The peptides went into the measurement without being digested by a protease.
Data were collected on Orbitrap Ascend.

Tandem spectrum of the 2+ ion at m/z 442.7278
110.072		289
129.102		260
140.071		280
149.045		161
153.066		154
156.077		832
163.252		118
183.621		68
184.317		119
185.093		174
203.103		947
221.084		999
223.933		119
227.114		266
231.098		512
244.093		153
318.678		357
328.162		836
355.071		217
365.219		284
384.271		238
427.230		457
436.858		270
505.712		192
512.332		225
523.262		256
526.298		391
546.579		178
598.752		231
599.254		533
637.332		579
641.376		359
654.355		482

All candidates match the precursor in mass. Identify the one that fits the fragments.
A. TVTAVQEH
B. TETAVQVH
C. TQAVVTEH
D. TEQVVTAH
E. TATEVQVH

The answer is D. Totals of matched b and y ions: 1 for A, 3 for B, 1 for C, 7 for D and 1 for E.

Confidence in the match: confident
Assigned peaks: imm(H) at 110.072, y1 at 156.077, a2 at 203.103, y2 at 227.114, b2 at 231.098, y6-H2O++ at 318.678, y3 at 328.162, y4 at 427.230, y5 at 526.298, y6-NH3 at 637.332, y6 at 654.355